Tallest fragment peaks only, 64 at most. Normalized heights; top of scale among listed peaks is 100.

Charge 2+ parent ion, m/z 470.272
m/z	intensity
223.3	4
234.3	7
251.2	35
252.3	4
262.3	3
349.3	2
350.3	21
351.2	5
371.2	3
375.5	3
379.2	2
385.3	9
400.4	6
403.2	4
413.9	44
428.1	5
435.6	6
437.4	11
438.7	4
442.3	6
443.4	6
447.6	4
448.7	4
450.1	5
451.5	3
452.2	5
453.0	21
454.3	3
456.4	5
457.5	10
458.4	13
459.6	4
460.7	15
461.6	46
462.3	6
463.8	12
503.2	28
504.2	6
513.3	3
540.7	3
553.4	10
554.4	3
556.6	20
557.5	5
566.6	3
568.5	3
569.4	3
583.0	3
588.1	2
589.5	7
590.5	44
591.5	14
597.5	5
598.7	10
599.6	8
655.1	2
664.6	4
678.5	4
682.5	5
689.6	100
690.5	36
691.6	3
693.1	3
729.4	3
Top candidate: LHVSQLSR (firm)
Chemical formula: C40H70N14O12; Theoretical neutral mass: 938.5298 Da; Backbone bonds with an ion: 6 of 7; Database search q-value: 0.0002; Measured neutral mass: 938.529 Da; Residues the ladder does not order: S7-R8
Peaks accounted for: a2 (223.3), b2 (251.2), y2 (262.3), b3 (350.3), b3+i (351.2), y3 (375.5), y7^2 (413.9), b4 (437.4), parent-H2O^2 (461.6), y5 (590.5), y5+i (591.5), b6 (678.5), y6 (689.6), y6+i (690.5)

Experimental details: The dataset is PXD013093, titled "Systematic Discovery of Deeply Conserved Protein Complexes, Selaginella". In terms of species, the sample is from Selaginella moellendorffii. The sample: run type: fraction series; material: green tissue; extract: native protein extract, size exclusion chromatography; fraction: SEC fraction 04. Proteins were subjected to digestion with trypsin. Instrument = Orbitrap Fusion Lumos. Fragment tolerance: 0.5 m/z.